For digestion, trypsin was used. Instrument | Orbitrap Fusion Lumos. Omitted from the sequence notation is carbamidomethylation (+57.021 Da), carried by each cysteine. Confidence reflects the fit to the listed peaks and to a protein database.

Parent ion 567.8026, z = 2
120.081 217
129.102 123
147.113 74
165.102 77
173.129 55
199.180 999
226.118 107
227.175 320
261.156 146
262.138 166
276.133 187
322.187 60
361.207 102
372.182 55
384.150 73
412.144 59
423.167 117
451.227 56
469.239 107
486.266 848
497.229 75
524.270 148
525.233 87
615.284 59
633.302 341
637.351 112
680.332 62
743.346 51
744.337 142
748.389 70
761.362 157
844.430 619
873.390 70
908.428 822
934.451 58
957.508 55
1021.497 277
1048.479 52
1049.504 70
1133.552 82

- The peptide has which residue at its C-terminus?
  Lysine, i.e. K.

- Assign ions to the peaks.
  [(120.081, "immonium F"), (129.102, "y1-H2O"), (147.113, "y1"), (199.180, "a2"), (226.118, "internal-PQ"), (227.175, "b2"), (261.156, "y2"), (276.133, "internal-FQ"), (423.167, "internal-FQM[Oxidation]"), (469.239, "y4-NH3"), (486.266, "y4"), (633.302, "y5"), (744.337, "y6-NH3"), (761.362, "y6"), (844.430, "y7-CH4SO"), (908.428, "y7")]

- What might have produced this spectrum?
  LIFQM[Oxidation]PQNK
Est. probability: 0.99

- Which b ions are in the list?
  b2.